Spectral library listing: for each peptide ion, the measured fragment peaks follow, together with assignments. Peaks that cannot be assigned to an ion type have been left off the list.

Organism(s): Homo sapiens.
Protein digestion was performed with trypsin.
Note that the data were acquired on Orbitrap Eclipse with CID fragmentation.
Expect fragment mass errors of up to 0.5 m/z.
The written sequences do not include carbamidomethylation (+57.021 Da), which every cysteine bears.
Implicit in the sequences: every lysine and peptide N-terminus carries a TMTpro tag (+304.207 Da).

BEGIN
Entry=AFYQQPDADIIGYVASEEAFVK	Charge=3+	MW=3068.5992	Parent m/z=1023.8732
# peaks
* 451.36 78 y(1)
* 452.37 11 y(1) M+1
* 523.31 7 b(2)
* 550.41 54 y(2)
* 551.36 10 y(2) M+1
* 686.42 6 b(3)
* 697.50 48 y(3)
* 698.49 13 y(3) M+1
* 768.51 21 y(4)
* 784.19 12 b(11)(2+)
* 812.65 23 b(12)(2+)
* 814.45 11 b(4)
* 893.91 25 b(13)(2+)
* 897.51 28 y(5)
* 898.52 10 y(5) M+1
* 942.54 45 b(5)
* 943.64 68 b(14)(2+)
* 979.21 51 b(15)(2+)
* 1113.63 17 y(7)
* 1114.73 7 y(7) M+1
* 1151.83 34 b(18)(2+)
* 1166.72 8 y(8)-18
* 1184.69 13 y(8)
* 1187.30 89 b(19)(2+)
* 1225.69 6 b(8)
* 1260.82 82 b(20)(2+)
* 1310.44 100 b(21)(2+)
* 1453.77 12 b(10)
* 1454.73 9 b(10) M+1
* 1566.80 28 b(11)
* 1567.83 19 b(11) M+1
* 1786.89 16 b(13)
* 1787.89 13 b(13) M+1
* 1885.94 15 b(14)
* 1886.95 11 b(14) M+1
END
Probability: 99%

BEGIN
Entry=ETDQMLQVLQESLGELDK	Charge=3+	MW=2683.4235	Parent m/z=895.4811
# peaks
* 451.34 39 y(1)
* 452.36 8 y(1) M+1
* 566.35 100 y(2)
* 567.36 15 y(2) M+1
* 575.68 8 b(7)(2+)
* 625.51 52 b(8)(2+)
* 679.47 54 y(3)
* 680.53 13 y(3) M+1
* 682.04 39 b(9)(2+)
* 745.94 8 b(10)(2+)
* 808.52 34 y(4)
* 809.53 11 y(4) M+1
* 810.59 88 b(11)(2+)
* 845.20 41 b(12)-18(2+)
* 854.14 25 b(12)(2+)
* 865.52 85 y(5)
* 866.53 26 y(5) M+1
* 901.72 35 b(13)-18(2+)
* 909.43 9 b(5)
* 910.47 11 b(13)(2+)
* 939.16 45 b(14)(2+)
* 978.67 11 y(6)
* 1003.77 65 b(15)(2+)
* 1022.49 20 b(6)
* 1023.54 8 b(6) M+1
* 1060.27 65 b(16)(2+)
* 1065.66 12 y(7)
* 1117.78 13 b(17)(2+)
* 1150.62 18 b(7)
* 1151.61 12 b(7) M+1
* 1249.64 34 b(8)
* 1250.62 17 b(8) M+1
* 1362.75 33 b(9)
* 1363.74 20 b(9) M+1
* 1490.80 9 b(10)
END
Probability: 99%

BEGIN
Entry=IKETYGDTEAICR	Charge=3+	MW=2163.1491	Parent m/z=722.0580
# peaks
* 418.35 15 b(1)
* 519.27 32 y(4)
* 622.53 35 b(5)(2+)
* 708.57 80 b(7)(2+)
* 749.37 100 y(6)
* 750.36 27 y(6) M+1
* 823.62 45 b(9)(2+)
* 859.05 56 b(10)(2+)
* 864.41 14 y(7)
* 874.13 63 y(12)(2+)
* 915.66 24 b(11)(2+)
* 921.40 39 y(8)
* 995.74 35 b(12)(2+)
* 1084.51 18 y(9)
* 1185.53 20 y(10)
END
Probability: 99%